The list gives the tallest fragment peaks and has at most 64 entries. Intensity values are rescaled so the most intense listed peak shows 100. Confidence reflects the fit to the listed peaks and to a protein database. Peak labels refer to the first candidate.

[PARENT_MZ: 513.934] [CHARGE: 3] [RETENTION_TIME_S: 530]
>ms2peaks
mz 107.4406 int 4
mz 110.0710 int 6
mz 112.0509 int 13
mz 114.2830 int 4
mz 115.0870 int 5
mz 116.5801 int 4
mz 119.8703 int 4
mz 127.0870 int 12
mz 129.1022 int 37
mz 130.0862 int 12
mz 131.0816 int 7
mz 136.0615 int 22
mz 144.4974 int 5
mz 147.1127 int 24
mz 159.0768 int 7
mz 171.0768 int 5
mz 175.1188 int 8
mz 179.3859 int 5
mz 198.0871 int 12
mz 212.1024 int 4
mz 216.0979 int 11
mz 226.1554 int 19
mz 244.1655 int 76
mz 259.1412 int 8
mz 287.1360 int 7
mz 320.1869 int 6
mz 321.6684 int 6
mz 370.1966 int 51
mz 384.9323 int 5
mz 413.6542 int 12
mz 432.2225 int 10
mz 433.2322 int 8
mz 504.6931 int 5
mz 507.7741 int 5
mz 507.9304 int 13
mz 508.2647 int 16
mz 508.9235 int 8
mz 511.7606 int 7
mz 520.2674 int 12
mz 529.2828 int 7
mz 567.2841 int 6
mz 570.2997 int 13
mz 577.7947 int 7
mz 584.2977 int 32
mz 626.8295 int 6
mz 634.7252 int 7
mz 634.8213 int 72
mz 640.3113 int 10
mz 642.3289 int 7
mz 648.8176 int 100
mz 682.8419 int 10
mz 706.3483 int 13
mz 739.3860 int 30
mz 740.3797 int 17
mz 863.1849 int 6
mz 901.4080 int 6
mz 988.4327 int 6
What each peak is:
ion	m/z
y1	147.1127
y2	244.1655
y10^2	577.7947
b2	159.0768
b6^2	320.1869
b8^2	433.2322
b10^2	520.2674
b11^2	584.2977
b12^2	648.8176
y1-H2O	129.1022
y1-NH3	130.0862
y2-H2O	226.1554
y12-NH3^2	682.8419
b3-H2O	212.1024
b10-NH3^2	511.7606
b12-NH3^2	640.3113
a2	131.0816
parent-H2O^3	507.9304
parent-NH3^3	508.2647
int(PRPES)	567.2841
Interpretation: ASARPRPESSQEPK
ID confidence: high, 99%
Formula: C63H106N22O23
Explained intensity: 49%
Cleavages seen: 8 of 13
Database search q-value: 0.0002
Source protein: Protein bassoon (Bsn, O88737)
Neutral mass: 1538.780 Da
Order not fixed by the main ion series: A1-S2, A3-R4, P5-R6, P7-E8
Likely also present: ASGAPPGGQQR, 2+, precursor 513.26. Ions: y1 175.1188, b3 216.0979, b4 287.1360, y6 642.3289, y7 739.3860

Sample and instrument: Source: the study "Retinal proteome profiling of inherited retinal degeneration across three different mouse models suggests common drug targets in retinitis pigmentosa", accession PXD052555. Sample source (organism): Mus musculus. Sample conditions: material: retina; genotype: wild type; health: healthy; time: postnatal day 38; setting: dark rearing to postnatal day 28, then cyclic light rearing for 9 days; sex: male. The peptides come from proteins digested with trypsin. Tandem mass spectra were obtained on Q Exactive by means of HCD fragmentation.